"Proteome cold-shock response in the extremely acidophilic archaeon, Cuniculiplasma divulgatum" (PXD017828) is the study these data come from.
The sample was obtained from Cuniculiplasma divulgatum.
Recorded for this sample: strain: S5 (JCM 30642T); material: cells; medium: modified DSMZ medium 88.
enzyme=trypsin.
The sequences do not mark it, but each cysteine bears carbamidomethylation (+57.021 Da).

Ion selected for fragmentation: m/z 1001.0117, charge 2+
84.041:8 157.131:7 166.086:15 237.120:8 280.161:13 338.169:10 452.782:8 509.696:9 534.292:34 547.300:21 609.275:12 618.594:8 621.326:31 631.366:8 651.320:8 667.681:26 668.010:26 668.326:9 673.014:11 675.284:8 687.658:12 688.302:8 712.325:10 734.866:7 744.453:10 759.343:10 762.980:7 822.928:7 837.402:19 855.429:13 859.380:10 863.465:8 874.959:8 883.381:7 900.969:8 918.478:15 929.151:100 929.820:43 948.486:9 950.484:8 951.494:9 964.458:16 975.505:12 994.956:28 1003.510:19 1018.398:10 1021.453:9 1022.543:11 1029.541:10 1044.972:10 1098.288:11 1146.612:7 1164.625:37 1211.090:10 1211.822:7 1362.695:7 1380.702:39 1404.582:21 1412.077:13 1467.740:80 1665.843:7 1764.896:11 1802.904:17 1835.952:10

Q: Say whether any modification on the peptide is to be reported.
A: No modification to report.

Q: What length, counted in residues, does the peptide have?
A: The peptide is 19 residues long.

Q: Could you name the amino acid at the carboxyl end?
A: F, phenylalanine.

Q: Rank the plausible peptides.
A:
#1 VDLVDHIASTISESPVTAF | very strong, 99%

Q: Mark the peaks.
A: 166.086 y1 +F; 237.120 y2 +A; 338.169 y3 +T; 534.292 y5 +PV; 621.326 y6 +S; 837.402 y8 +SE; 951.494 y18^2; 863.465 b8; 950.484 b9 +S; 1164.625 b11 +TI; 1380.702 b13 +SE; 1467.740 b14 +S; 1764.896 b17 +PVT; 1835.952 b18 +A; 918.478 b18^2; 1146.612 b11-H2O; 1362.695 b13-H2O

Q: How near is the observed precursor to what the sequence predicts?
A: The error is -0.7 ppm, given a calculated m/z of 1001.0124.

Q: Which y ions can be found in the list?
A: y1, y2, y3, y5, y6, y8 and y18.

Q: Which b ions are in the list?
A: b8, b9, b11, b13, b14, b17 and b18.

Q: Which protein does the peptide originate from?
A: Large ribosomal subunit protein uL10 (rpl10, A0A1N5SI66), residues 9 to 27.